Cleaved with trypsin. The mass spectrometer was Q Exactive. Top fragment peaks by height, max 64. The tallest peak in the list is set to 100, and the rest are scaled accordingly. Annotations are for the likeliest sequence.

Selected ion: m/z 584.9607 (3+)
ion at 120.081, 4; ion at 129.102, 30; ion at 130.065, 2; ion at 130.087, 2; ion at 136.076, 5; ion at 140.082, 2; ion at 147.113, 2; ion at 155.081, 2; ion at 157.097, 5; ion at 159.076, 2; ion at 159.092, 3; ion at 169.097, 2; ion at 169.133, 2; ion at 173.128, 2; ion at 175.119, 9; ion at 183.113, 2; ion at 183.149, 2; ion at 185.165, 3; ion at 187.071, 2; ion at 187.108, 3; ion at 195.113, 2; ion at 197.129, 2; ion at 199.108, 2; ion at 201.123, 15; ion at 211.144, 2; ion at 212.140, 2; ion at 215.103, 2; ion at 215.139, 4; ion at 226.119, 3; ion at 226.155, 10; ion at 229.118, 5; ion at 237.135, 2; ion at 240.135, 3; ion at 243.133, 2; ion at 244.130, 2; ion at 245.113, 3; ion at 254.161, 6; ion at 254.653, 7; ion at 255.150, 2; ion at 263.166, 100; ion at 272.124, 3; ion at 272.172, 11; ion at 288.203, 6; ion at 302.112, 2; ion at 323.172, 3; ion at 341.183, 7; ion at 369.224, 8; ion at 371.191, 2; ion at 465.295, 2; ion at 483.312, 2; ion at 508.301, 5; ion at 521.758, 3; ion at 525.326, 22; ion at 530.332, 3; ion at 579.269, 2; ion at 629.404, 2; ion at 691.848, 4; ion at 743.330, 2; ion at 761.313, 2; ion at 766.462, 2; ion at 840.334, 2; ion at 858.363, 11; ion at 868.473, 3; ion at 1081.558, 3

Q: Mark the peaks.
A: 175.12 [y1 +R], 272.17 [y2 +P], 525.33 [y4 +PR], 263.17 [y4++], 521.76 [y8++], 579.27 [y9++ +D], 691.85 [y11++ +PK], 157.10 [b2 +VG], 371.19 [b4 +VD], 254.16 [y2-H2O], 508.30 [y4-NH3], 254.65 [y4-NH3++], 129.10 [a2], 187.11 [int. VD-CO], 215.10 [int. VD], 226.16 [int. PK], 244.13 [int. KD], 272.12 [int. GVD], 302.11 [int. DW], 341.18 [int. DPK], 159.09 [imm. W]

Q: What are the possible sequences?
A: VGVDPKDWTDDPRPR, probability 99%

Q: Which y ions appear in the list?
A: y1, y2, y4, y8, y9 and y11.

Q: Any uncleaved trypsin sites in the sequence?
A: The sequence shows 1: after K6.